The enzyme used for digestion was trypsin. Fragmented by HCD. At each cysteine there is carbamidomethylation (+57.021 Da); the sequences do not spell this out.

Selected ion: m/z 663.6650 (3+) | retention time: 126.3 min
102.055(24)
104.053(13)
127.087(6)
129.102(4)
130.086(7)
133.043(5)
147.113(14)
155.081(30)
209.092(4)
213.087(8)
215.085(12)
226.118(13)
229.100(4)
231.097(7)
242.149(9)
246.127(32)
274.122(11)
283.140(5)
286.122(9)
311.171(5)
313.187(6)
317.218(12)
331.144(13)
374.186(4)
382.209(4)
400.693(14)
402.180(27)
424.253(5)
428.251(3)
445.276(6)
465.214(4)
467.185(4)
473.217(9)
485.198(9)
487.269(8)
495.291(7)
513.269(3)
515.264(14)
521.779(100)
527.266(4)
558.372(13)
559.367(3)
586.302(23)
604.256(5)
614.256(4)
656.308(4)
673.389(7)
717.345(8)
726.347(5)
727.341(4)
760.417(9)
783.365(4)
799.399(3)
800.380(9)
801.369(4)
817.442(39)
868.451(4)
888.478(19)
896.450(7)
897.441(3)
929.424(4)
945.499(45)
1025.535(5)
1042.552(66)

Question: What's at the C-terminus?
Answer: K, lysine.

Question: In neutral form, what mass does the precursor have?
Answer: Result 1987.973 Da; calc: (m/z − 1.00728) × 3.

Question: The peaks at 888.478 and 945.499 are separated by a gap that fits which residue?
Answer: Peak-to-peak difference 57.021; matches glycine (G), residue mass 57.021.

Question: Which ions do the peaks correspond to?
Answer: Imm-E = 102.06; Imm-M = 104.05; int(PG-CO) = 127.09; y1-H2O = 129.10; y1-NH3 = 130.09; a1 = 133.04; y1 = 147.11; int(PG) = 155.08; int(TE-H2O) = 213.09; int(PGA) = 226.12; int(TE) = 231.10; int(LQ) = 242.15; a2 = 246.13; b2 = 274.12; int(PGAG) = 283.14; int(GAIA) = 313.19; y3 = 317.22; b3 = 331.14; a4 = 374.19; b4 = 402.18; y4-NH3 = 428.25; y4 = 445.28; int(PGAGSD) = 485.20; a5 = 487.27; y11-NH3 2+ = 513.27; b5 = 515.26; y11 2+ = 521.78; b6 = 586.30; y6 = 673.39; b7 = 717.35; y7 = 760.42; b8-H2O = 800.38; y8 = 817.44; y9 = 888.48; b9-H2O = 929.42; y10 = 945.50; y11-NH3 = 1025.54; y11 = 1042.55

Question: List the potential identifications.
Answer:
1. CIGAIAMTEPGAGSDLQGIK - 99%

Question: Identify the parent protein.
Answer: Long-chain specific acyl-CoA dehydrogenase, mitochondrial (ACADL, P28330), residues 166 to 185.